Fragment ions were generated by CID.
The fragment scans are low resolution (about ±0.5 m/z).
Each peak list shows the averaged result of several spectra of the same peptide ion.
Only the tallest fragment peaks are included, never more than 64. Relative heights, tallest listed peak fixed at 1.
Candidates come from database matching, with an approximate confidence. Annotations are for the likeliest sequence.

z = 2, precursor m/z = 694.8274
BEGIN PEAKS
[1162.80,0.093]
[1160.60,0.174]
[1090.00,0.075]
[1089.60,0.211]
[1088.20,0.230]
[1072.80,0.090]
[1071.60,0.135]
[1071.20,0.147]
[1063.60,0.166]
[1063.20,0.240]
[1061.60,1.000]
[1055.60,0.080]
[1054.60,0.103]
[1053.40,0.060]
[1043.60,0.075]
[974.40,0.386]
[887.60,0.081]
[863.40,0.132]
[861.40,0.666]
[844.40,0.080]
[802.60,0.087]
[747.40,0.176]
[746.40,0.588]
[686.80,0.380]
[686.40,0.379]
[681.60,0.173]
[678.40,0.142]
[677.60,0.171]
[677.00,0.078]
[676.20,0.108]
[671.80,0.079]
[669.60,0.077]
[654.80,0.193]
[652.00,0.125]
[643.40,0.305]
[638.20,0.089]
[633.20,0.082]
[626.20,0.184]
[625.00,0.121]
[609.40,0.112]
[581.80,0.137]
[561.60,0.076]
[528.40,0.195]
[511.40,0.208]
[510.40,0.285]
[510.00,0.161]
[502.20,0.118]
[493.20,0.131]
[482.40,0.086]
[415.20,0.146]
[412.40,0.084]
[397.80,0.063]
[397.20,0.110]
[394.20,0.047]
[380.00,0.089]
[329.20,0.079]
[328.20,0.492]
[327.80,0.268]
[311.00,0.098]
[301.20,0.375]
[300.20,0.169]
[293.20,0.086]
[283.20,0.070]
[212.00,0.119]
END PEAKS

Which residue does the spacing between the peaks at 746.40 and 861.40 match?
They sit 115.00 apart, and that matches aspartate (D) (residue mass 115.03).

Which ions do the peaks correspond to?
y3: 301.20
y5: 502.20
y7: 746.40
y8: 861.40
y9: 974.40
y10: 1061.60
y11: 1160.60
b3: 328.20
b5: 528.40
b6: 643.40
b8: 887.60
y3-H2O: 283.20
y8-NH3: 844.40
y10-H2O: 1043.60
b2-NH3: 212.00
b5-H2O: 510.40
b10-NH3: 1071.60
a3: 300.20
b4-H2O or y4-H2O: 397.20
b4 or y4: 415.20
parent-NH3²⁺: 686.80
y7 13C: 747.40

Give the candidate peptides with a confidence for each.
NNVSIDPM(ox)SNPGK (0.99)

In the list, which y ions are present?
y3, y5, y7, y8, y9, y10 and y11.